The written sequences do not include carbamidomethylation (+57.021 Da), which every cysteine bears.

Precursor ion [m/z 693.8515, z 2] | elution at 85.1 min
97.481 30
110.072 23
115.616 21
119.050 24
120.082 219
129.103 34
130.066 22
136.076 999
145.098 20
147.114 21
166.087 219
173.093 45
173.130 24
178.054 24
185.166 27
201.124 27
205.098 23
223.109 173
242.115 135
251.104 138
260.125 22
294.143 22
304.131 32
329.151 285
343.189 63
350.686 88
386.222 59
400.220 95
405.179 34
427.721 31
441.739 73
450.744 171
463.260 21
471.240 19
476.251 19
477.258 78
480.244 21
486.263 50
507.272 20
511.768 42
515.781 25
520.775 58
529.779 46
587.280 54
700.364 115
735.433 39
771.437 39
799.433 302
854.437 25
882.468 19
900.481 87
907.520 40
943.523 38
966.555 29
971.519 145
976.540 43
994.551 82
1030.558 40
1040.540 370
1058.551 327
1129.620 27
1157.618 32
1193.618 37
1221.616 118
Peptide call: RWPM(ox)LVTASYF (almost certain, 98%)
Modified residues: oxidation on M4
Elemental formula: C66H95N15O16S
Theoretical neutral mass: 1385.6802 Da
Backbone bonds with an ion: 8 of 10
Annotated peaks:
166.087 y1+
329.151 y2+
343.189 b2+
587.280 b4+
700.364 b5+
350.686 b5++
799.433 b6+
400.220 b6++
900.481 b7+
450.744 b7++
971.519 b8+
486.263 b8++
1058.551 b9+
529.779 b9++
1221.616 b10+
735.433 b6-CH4SO+
882.468 b7-H2O+
441.739 b7-H2O++
907.520 b8-CH4SO+
477.258 b8-H2O++
994.551 b9-CH4SO+
1040.540 b9-H2O+
520.775 b9-H2O++
1157.618 b10-CH4SO+
771.437 a6+
943.523 a8+
1030.558 a9+
1193.618 a10+
145.098 TA-CO internal
173.093 TA internal
173.130 VT-CO internal
201.124 VT internal
223.109 SY-CO internal
242.115 TAS-H2O internal
251.104 SY internal
260.125 TAS internal
120.082 imm F
136.076 imm Y

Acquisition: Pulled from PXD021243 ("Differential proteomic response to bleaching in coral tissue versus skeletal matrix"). Conditions of this sample: organism: Montipora capitata; material: skeletal matrix; treatment: non-bleached. Enzyme used for proteolysis: trypsin. Spectra were acquired by HCD fragmentation; the instrument was Q Exactive.